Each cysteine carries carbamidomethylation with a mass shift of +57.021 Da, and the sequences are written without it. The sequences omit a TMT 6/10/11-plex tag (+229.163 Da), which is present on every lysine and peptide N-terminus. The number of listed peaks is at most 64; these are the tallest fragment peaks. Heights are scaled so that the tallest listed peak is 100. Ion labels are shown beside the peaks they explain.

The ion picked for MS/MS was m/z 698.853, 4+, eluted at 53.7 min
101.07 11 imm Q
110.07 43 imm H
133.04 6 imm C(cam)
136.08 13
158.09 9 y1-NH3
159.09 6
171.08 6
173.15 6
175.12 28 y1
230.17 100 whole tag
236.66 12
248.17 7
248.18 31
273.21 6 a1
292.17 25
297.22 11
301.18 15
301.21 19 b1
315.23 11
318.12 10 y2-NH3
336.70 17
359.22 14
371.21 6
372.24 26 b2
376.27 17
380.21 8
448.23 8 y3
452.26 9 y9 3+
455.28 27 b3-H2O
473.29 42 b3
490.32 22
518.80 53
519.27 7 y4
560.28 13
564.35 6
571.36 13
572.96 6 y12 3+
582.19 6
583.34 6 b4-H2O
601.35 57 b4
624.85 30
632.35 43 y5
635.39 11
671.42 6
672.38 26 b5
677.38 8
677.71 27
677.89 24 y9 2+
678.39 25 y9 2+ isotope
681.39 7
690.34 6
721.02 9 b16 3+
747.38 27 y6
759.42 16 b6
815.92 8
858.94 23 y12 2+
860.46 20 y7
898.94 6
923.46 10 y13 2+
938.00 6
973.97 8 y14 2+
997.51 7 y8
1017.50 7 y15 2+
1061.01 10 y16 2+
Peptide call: AATQASSTESCDKHLDLALCR (near certain, 99%)
Mods: only the fixed ones | Share of listed intensity explained: 61% | Backbone bonds with an ion: 17 of 20 | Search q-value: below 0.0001 | Residues whose order the peaks leave open: S10-D12, L19-C20

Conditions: Organism(s): Mus musculus. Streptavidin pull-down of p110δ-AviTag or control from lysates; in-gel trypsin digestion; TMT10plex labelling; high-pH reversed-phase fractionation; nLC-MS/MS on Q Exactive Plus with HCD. Sample conditions: material: CD4+ T cell blasts; extract: streptavidin affinity purification; mixed: p110δ-AviTag vs control pull-down, unstimulated vs TCR-stimulated. The sample was digested using trypsin. Fragmentation: HCD; instrument: Q Exactive Plus.